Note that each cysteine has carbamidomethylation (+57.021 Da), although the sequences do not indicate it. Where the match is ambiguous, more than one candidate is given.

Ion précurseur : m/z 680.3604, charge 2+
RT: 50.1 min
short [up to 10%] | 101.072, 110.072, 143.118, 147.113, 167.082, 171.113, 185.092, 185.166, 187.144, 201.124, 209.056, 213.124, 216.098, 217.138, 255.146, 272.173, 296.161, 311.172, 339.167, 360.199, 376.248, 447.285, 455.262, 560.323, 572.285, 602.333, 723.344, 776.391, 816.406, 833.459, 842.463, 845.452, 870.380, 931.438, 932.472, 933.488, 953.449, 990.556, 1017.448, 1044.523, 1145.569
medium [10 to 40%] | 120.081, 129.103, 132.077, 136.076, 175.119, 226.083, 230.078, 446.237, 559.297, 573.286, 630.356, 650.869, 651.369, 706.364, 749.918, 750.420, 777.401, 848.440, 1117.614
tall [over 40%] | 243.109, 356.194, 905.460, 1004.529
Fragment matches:
101.07,imm. Q
120.08,imm. F
175.12,y1+
226.08,b2-NH3+
243.11,b2+
339.17,b3-NH3+
356.19,b3+
360.20,y3+
455.26,b4+
559.30,y6+
706.36,y7+
777.40,y8+
848.44,y9+
905.46,y10+
1004.53,y11+
1117.61,y12+
Proposed peptide: NQLVGAAFGAAGQR
ID confidence: near certain
Runners-up: n/a
Modified residues: none | Elemental formula: C58H94N20O18 | Calculated monoisotopic mass: 1358.7055 Da | Backbone bonds with an ion: 9 of 13 | From protein: Methylmalonate-semialdehyde/malonate-semialdehyde dehydrogenase [acylating], mitochondrial (ALDH6A1, Q02252) | Observed mass: 1358.706 Da | Stretches of unproven order: N1-Q2, G9-A11, G12-Q13

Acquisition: The sample material stems from Homo sapiens. Experimental condition: material: kidney tissue; method: LC-MS/MS, Q Exactive HF. Fragmentation | HCD.